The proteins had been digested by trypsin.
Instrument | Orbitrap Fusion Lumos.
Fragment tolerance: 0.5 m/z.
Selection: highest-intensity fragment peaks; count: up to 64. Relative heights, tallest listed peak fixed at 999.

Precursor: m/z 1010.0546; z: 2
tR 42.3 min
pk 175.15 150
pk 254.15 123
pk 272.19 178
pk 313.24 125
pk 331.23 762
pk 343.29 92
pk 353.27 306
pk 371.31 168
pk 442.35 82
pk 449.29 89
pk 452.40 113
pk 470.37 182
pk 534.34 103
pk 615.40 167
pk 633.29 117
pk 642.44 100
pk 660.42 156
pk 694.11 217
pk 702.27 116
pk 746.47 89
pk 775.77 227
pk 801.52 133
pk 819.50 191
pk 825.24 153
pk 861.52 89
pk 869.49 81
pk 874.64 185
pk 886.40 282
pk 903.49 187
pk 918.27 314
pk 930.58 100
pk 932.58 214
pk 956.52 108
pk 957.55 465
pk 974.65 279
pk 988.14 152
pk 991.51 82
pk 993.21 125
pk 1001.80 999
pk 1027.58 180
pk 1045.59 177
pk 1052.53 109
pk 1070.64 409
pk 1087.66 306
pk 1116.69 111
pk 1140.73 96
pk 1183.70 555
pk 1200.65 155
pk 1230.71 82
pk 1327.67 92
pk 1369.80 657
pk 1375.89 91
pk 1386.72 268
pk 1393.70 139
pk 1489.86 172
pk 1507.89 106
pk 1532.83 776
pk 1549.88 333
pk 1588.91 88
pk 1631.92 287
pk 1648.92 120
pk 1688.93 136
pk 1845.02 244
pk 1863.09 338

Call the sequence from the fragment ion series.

Neutral precursor mass: 2018.095 Da, from m/z 1010.0546 at charge 2+.

Here is the y series, read from the C-terminus and starting from water plus a proton (19.018):
y1 175.15: +156.13 = R
y2 331.23: +156.08 = R
y(n) 660.42: +329.19 = a stretch of undetermined residues
y(n) 903.49: +243.07 = possibly D + K/Q, or E + N, or G + W, or R + S
y(n) 1087.66: +184.17 = possibly A + L/I, or P + S
y(n) 1200.65: +112.99 = L/I
y(n) 1386.72: +186.07 = W
y(n) 1549.88: +163.16 = Y
y(n) 1648.92: +99.04 = V
Going from the last y ion to the whole peptide (MH+): 370.18 = a stretch of undetermined residues

b ions: N-terminus first, starting mass one proton (1.007):
b(n) 272.19: +271.18 = possibly D + R
b(n) 371.31: +99.12 = V
b(n) 470.37: +99.06 = V
b(n) 633.29: +162.92 = Y
b(n) 819.50: +186.21 = W
b(n) 932.58: +113.08 = L/I
b(n) 1045.59: +113.01 = L/I
b(n) 1116.69: +71.10 = A
b(n) 1230.71: +114.02 = N
b(n) 1688.93: +458.22 = a stretch of undetermined residues
b(n) 1845.02: +156.09 = R
From the last b ion up to MH+ less water: 156.07 = R

Across the two ladders, b 1230.71 to the complement of y 660.42: 128.98 = E

Reading, N- to C-terminus: (271.18 Da)VVYWLLANE(329.19 Da)RR (unresolved stretches are given as masses). L = Leu or Ile.

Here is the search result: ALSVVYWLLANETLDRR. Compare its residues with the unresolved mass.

- ALS: calculated 271.153, observed 271.18
- TLD: calculated 329.159, observed 329.19
Calculated mass 2018.095 Da; observed 2018.095 Da.

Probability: 0.99
Peak assignments: {"y1": 175.15, "y2": 331.23, "y5": 660.42, "y7": 903.49, "y9": 1087.66, "y10": 1200.65, "y11": 1386.72, "y11(2+)": 694.11, "y12": 1549.88, "y12(2+)": 775.77, "y13": 1648.92, "y13(2+)": 825.24, "y14(2+)": 874.64, "y15(2+)": 918.27, "b3": 272.19, "b4": 371.31, "b5": 470.37, "b6": 633.29, "b7": 819.50, "b8": 932.58, "b9": 1045.59, "b10": 1116.69, "b11": 1230.71, "b15": 1688.93, "b16": 1845.02, "y2-H2O": 313.24, "y5-H2O": 642.44, "y7-NH3": 886.40, "y8-H2O": 956.52, "y8-NH3": 957.55, "y9-NH3": 1070.64, "y10-NH3": 1183.70, "y11-NH3": 1369.80, "y12-NH3": 1532.83, "y13-NH3": 1631.92, "b3-H2O": 254.15, "b4-H2O": 353.27, "b5-H2O": 452.40, "b6-H2O": 615.40, "b7-H2O": 801.52, "b9-H2O": 1027.58, "a4": 343.29, "a5": 442.35, "y8 or y16(2+)": 974.65}